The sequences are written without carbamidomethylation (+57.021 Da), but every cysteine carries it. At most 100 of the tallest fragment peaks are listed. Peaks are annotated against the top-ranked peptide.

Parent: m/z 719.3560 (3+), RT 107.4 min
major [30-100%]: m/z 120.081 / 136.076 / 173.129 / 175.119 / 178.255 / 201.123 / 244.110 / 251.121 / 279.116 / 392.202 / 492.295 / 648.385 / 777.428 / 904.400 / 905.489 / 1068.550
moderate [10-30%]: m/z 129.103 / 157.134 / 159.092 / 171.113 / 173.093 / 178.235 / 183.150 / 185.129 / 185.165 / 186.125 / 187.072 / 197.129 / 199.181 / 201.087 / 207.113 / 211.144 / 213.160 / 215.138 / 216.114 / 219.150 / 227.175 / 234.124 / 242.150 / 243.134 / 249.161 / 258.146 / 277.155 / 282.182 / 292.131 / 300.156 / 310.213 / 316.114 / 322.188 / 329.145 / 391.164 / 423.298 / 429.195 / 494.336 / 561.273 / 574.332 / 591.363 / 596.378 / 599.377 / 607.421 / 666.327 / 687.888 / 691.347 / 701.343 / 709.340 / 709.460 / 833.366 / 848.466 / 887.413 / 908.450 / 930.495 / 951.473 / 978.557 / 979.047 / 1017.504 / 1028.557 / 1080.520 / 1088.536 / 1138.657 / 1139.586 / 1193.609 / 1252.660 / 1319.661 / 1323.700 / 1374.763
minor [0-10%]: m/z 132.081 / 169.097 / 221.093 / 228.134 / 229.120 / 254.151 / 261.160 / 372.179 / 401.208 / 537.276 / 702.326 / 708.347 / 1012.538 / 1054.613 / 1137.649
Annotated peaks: 175.119 -> y1, 322.188 -> y2, 492.295 -> y4, 591.363 -> y5, 648.385 -> y6, 777.428 -> y7, 848.466 -> y8, 905.489 -> y9, 1068.550 -> y10, 1139.586 -> y11, 1252.660 -> y12, 1323.700 -> y13, 391.164 -> b3, 833.366 -> b7, 904.400 -> b8, 1017.504 -> b9, 1088.536 -> b10, 574.332 -> y5-NH3, 244.110 -> b2-H2O, 234.124 -> a2, 292.131 -> AYG internal, 120.081 -> immonium F, 136.076 -> immonium Y
Peptide matches:
* NFEEAELALAYGAEGVGLFR | good
Molecular formula: C98H146N24O31 | Mass error: -5.8 ppm | Backbone bonds with an ion: 13 of 19 | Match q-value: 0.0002 | Residues the ladder does not order: N1-E3, E4-L7, G17-L18

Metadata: The biological material was derived from Moorella thermoacetica ATCC 39073. Proteins extracted with 1% SDS and 8 M urea, sonicated, trypsin digested, C18 spin column cleanup; EASY-nano-LC 1200 coupled to Orbitrap Fusion Lumos, DDA, label-free. Sample conditions: strain: ATCC 39073. The protease here was trypsin. The instrument was Orbitrap Fusion Lumos, and the fragmentation method was HCD.